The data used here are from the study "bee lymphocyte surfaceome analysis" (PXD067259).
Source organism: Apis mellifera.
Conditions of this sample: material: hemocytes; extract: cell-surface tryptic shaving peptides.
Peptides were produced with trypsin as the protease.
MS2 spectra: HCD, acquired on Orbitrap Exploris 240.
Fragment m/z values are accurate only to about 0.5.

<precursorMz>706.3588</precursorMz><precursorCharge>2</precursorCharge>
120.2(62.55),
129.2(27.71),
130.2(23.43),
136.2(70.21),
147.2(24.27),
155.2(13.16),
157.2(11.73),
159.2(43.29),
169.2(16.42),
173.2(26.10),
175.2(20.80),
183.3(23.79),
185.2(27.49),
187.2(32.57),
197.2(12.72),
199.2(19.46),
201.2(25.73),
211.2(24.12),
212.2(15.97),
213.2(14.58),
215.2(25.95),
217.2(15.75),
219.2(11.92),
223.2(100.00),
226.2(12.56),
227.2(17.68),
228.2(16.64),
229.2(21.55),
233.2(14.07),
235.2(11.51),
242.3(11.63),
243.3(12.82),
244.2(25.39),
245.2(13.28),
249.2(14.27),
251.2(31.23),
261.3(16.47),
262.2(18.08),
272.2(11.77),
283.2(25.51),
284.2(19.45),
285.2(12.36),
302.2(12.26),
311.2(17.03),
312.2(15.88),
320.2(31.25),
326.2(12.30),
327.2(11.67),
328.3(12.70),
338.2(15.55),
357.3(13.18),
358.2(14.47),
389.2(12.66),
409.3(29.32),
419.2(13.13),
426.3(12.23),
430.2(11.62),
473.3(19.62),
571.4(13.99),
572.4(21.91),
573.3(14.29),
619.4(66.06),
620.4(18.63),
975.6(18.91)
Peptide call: SYSVDQLPLFDK, 99%
Monoisotopic mass: 1410.7031 Da; Error: -0.0 ppm; Explained intensity: 40%; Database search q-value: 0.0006; Protein match: ATP synthase subunit gamma (552699, A0A7M7RBY2); Protein positions: 193-204; Specificity: one end was not made by the enzyme
Identified fragments: 120.2 [immonium F], 129.2 [y1-18], 136.2 [immonium Y], 147.2 [y1], 223.2 [a2], 233.2 [b2-18], 244.2 [y2-18], 251.2 [b2], 262.2 [y2], 320.2 [b3-18], 338.2 [b3], 409.3 [y3], 419.2 [b4-18], 619.4 [y5], 620.4 [y5 iso1], 975.6 [y8]